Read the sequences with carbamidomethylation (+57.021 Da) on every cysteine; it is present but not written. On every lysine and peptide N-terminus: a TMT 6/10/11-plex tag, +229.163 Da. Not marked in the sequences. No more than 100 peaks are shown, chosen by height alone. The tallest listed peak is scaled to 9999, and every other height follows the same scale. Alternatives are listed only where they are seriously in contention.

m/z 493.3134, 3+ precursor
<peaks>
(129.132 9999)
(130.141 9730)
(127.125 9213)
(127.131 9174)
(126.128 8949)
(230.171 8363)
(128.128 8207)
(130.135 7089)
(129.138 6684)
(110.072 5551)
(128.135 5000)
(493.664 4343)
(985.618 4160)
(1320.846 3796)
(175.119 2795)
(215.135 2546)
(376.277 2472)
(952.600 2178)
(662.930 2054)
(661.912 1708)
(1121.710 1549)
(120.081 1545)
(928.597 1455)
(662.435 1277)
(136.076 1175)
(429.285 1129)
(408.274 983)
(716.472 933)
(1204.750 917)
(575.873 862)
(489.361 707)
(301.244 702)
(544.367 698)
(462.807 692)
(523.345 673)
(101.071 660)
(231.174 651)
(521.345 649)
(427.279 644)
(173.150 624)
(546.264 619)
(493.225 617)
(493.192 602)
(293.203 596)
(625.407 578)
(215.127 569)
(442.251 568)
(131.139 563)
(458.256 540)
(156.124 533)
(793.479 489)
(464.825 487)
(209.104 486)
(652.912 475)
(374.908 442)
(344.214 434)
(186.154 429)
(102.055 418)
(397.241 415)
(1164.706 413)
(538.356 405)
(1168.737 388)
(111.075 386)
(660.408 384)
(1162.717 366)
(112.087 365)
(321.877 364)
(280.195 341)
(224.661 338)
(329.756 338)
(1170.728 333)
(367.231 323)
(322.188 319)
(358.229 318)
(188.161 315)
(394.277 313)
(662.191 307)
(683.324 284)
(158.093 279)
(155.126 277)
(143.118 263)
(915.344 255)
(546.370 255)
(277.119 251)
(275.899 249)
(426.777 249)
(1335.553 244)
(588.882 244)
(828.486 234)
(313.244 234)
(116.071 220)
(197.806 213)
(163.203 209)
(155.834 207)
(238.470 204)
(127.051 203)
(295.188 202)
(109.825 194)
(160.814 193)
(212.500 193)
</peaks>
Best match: NNIKLYVR (good)
Modifications: only the fixed ones; Elemental formula: C62[13C]8H118N16[15N]2O16; Theoretical neutral mass: 1476.9182 Da; Share of listed intensity explained: 60%; Observed mass: 1476.918 Da
Fragment matches:
- immonium R-NH3, 112.087
- tag reporter, 126.128
- tag reporter, 127.125
- tag reporter, 127.131
- tag reporter, 128.128
- tag reporter, 128.135
- tag reporter, 129.132
- tag reporter, 129.138
- tag reporter, 130.135
- tag reporter, 130.141
- tag reporter, 131.139
- immonium Y, 136.076
- y1-NH3, 158.093
- y1, 175.119
- intact tag, 230.171
- intact tag iso1, 231.174
- b1, 344.214
- b2, 458.256
- b5++, 521.345
- b4, 928.597
- b6, 1204.750

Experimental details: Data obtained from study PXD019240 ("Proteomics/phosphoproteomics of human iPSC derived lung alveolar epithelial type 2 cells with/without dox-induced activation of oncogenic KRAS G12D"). Source species: Homo sapiens. The sample: strain: iPSC line with NKX2-1 GFP and SFTPC tdTomato reporters; material: iPSC-derived alveolar epithelial type 2 cells; genotype: doxycycline-inducible KRAS G12D in AAVS1; extract: whole proteome; tmt mix: doxycycline vs vehicle. The sample was digested using trypsin. The spectra were recorded on Q Exactive HF-X. Fragment peaks have been charge-reduced to 1+ wherever their charge could be determined.